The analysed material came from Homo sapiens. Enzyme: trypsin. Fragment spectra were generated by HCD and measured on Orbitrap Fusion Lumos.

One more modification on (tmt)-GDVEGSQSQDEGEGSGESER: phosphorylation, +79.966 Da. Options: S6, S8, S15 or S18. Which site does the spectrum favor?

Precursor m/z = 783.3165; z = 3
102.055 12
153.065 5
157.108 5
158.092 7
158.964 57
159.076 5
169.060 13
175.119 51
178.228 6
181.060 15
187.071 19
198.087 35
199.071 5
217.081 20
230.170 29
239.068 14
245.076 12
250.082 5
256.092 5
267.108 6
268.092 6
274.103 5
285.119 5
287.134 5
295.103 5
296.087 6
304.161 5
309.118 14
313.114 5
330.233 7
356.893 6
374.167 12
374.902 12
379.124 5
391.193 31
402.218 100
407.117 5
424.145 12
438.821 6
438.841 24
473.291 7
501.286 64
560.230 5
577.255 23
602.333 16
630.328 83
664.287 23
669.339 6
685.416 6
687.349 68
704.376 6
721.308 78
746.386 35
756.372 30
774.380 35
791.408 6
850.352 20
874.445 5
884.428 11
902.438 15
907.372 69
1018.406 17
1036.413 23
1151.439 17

The site is S8, that is, (tmt)-GDVEGSQS(ph)QDEGEGSGESER. Checked against b6 at 774.380 and b7 at 902.438: S8 fits, no fit for S6. Take y6 at 664.287, y7 at 721.308 and y9 at 907.372: this evidence fits S8 and not S15. y3 at 391.193, y7 at 721.308 and y9 at 907.372: consistent with S8, not with S18.

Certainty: 99%
Labelled peaks:
175.119 → y1
304.161 → y2
391.193 → y3
577.255 → y5
664.287 → y6
721.308 → y7
850.352 → y8
907.372 → y9
1036.413 → y10
1151.439 → y11
402.218 → b2
501.286 → b3
630.328 → b4
687.349 → b5
774.380 → b6
902.438 → b7
157.108 → y1-H2O
158.092 → y1-NH3
287.134 → y2-NH3
374.167 → y3-NH3
560.230 → y5-NH3
1018.406 → y10-H2O
669.339 → b5-H2O
756.372 → b6-H2O
884.428 → b7-H2O
473.291 → a3
602.333 → a4
746.386 → a6
874.445 → a7
159.076 → EG-CO internal
169.060 → EG-H2O internal
187.071 → EG internal
199.071 → ES-H2O internal
217.081 → ES internal
245.076 → DE internal
256.092 → EGS-H2O internal
274.103 → EGS internal
102.055 → E immonium
230.170 → whole tag